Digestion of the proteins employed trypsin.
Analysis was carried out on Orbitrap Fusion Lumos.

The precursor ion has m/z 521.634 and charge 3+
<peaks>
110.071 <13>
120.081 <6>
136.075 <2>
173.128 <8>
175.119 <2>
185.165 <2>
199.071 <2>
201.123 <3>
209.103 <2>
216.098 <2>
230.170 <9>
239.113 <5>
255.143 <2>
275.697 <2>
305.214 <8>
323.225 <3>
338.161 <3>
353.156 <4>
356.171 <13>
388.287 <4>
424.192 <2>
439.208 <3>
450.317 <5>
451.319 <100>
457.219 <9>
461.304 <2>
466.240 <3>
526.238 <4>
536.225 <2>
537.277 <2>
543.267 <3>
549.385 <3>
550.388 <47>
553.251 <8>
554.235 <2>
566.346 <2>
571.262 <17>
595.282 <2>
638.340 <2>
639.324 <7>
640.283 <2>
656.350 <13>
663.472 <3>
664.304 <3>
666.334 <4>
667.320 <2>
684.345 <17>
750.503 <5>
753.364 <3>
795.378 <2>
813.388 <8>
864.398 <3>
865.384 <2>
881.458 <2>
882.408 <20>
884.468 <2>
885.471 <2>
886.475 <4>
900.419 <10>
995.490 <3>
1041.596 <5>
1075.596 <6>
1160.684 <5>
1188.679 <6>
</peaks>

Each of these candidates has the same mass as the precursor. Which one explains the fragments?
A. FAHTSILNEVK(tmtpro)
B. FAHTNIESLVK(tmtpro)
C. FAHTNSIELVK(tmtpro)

B. Matched b and y ion counts: 6 for A, 11 for B and 8 for C.

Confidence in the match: almost certain
Peak assignments: y1 at 451.319, y2 at 550.388, y2^2 at 275.697, y3 at 663.472, y4 at 750.503, b3 at 356.171, b4 at 457.219, b5 at 571.262, b6 at 684.345, b7 at 813.388, b8 at 900.419, b3-H2O at 338.161, b4-H2O at 439.208, b5-H2O at 553.251, b5-NH3 at 554.235, b6-H2O at 666.334, b6-NH3 at 667.320, b7-H2O at 795.378, b8-H2O at 882.408, b9-H2O at 995.490, a5 at 543.267, a6 at 656.350, int. SL-CO at 173.128, int. SL at 201.123, int. AH at 209.103, int. TN at 216.098, int. HT at 239.113, int. HTN at 353.156, int. AHTN at 424.192, int. HTNI at 466.240, imm(H) at 110.071, imm(F) at 120.081, intact tag at 305.214